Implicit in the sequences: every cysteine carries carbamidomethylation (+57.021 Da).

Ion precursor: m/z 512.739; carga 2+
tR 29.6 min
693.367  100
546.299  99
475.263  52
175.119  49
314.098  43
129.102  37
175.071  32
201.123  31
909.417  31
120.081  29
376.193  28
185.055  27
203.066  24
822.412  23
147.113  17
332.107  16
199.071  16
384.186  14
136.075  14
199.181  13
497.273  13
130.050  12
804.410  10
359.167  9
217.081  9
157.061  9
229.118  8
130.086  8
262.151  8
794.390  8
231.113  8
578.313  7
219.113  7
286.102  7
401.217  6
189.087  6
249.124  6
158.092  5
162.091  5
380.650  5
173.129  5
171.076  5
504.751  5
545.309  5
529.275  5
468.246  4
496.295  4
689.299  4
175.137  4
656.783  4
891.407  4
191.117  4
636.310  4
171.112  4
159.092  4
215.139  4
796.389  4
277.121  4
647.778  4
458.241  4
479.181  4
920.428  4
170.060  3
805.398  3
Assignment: DSEFAVNSR (very strong)
Chemical formula: C42H65N13O17; Calculated mass: 1023.4621 Da; Source protein: Apolipoprotein C-I (apoc1, A0A8P4K6A5); Residues: 56-64; Stretches of unproven order: D1-S2
Ions assigned:
m/z 175.119: y1
m/z 262.151: y2
m/z 376.193: y3
m/z 475.263: y4
m/z 546.299: y5
m/z 693.367: y6
m/z 822.412: y7
m/z 203.066: b2
m/z 332.107: b3
m/z 479.181: b4
m/z 158.092: y1-NH3
m/z 359.167: y3-NH3
m/z 458.241: y4-NH3
m/z 529.275: y5-NH3
m/z 185.055: b2-H2O
m/z 314.098: b3-H2O
m/z 175.071: a2
m/z 171.112: int AV
m/z 189.087: int SE-CO
m/z 191.117: int FA-CO
m/z 199.071: int SE-H2O
m/z 217.081: int SE
m/z 219.113: int FA
m/z 120.081: immonium F

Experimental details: This sample is of Dicentrarchus labrax origin. The study characterises the serum proteome of European sea bass by shotgun proteomics and compares serum from fish vaccinated against red-spotted grouper nervous necrosis nodavirus (RGNNV) with serum from unvaccinated fish. Sample details: material: blood serum. The protease here was trypsin. The experiment used Orbitrap Exploris 480 as its mass spectrometer.